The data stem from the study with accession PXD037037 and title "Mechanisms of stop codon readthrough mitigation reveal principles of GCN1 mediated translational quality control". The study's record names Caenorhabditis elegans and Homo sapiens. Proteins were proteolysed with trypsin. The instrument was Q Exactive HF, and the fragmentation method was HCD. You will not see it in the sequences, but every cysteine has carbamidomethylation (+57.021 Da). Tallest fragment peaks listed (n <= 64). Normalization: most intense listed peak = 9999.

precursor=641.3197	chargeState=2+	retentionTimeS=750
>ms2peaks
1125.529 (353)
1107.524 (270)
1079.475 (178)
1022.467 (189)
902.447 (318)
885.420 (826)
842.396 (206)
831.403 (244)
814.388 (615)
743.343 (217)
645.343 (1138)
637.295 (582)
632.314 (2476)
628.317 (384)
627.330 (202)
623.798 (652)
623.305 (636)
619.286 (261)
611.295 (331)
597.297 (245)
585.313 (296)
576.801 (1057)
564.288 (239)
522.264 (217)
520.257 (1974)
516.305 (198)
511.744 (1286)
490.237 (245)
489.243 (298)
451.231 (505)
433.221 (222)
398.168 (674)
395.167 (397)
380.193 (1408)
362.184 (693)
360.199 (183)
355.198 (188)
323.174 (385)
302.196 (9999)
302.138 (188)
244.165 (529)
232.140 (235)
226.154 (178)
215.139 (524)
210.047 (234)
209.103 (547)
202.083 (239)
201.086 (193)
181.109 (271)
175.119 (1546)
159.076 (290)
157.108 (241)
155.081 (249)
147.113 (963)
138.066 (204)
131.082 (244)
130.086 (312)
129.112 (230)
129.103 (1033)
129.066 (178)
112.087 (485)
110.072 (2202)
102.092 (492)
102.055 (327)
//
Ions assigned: 175.119 [y1], 360.199 [y3], 516.305 [y4], 645.343 [y5], 323.174 [y5++], 831.403 [y7], 902.447 [y8], 520.257 [y9++], 576.801 [y10++], 380.193 [b3], 451.231 [b4], 522.264 [b5], 637.295 [b6], 1107.524 [b10], 157.108 [y1-H2O], 627.330 [y5-H2O], 628.317 [y5-NH3], 743.343 [y6-NH3], 814.388 [y7-NH3], 885.420 [y8-NH3], 1022.467 [y9-NH3], 511.744 [y9-NH3++], 362.184 [b3-H2O], 433.221 [b4-H2O], 619.286 [b6-H2O], 102.055 [a1], 215.139 [a2], 632.314 [prec-H2O++], 181.109 [int(HA-CO)], 209.103 [int(HA)], 395.167 [int(HAAD)], 110.072 [imm H], 112.087 [imm R-NH3], 129.112 [imm R]
Likeliest peptide: ELHAADERANR (0.99)
PTMs: none
Elemental formula: C51H84N20O19
Precursor error: +2.1 ppm
Bond coverage: 9 of 10
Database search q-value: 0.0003
Protein: Paramyosin (unc-15, P10567)
Residues: 675-685
Species: Caenorhabditis elegans